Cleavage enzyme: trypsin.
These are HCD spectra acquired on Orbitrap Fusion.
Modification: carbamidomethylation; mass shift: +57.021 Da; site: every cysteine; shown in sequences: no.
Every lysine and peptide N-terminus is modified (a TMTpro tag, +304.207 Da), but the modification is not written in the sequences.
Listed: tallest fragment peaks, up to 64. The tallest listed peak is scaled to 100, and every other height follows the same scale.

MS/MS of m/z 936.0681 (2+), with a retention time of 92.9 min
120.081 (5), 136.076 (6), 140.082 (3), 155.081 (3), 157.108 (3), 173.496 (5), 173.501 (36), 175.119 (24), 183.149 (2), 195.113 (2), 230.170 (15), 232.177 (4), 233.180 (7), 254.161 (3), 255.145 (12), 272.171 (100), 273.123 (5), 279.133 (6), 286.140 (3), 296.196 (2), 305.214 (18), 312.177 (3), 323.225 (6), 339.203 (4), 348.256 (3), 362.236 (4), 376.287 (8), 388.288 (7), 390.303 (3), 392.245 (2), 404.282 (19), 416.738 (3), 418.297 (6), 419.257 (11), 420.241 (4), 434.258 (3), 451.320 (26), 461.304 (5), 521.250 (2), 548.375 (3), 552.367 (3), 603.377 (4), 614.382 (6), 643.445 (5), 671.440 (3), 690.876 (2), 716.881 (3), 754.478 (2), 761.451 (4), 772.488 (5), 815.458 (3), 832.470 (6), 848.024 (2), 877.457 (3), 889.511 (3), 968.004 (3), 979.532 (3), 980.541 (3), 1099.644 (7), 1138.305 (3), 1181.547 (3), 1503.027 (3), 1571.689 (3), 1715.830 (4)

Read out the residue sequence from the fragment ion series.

For the precursor at m/z 936.0681 in charge state 2+, the neutral mass is 1870.122 Da.

y series, C-terminal end first, starting from the mass of water plus a proton (19.018):
y1 451.320: +432.302 = K(+304.21)
y2 614.382: +163.062 = Y
y3 761.451: +147.069 = F
y4 889.511: +128.060 = Q
y6 1099.644: +210.133 = maybe L/I + P; order not shown
Last y ion to MH+: 771.48 = an unread stretch

b ladder, starting at 1.007 for a proton, read from the N-terminus:
b1 404.282: +403.275 = V with the terminal +304.21
b2 461.304: +57.022 = G
b4 671.440: +210.136 = maybe L/I + P; order not shown
b5 772.488: +101.048 = T

Combined: VG<gap 210.136>T<gap 210.133>QFYK. These steps give only the mass of each gap.

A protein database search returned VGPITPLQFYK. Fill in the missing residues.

PI accounts for the 210.136 gap (calc. 210.137).
PL accounts for the 210.133 gap (calc. 210.137).
Calculated mass 1870.121 Da; observed 1870.122 Da.

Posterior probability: 0.99
What each peak is: y1 = 451.320; b1 = 404.282; cleaved tag = 305.214; a1 = 376.287; y6 = 1099.644; imm. Y = 136.076; y2 = 614.382; b2 = 461.304; imm. F = 120.081; a4 = 643.445; b5 = 772.488; int(PLQ) = 339.203; y3 = 761.451; b4 = 671.440; y4 = 889.511; b5-H2O = 754.478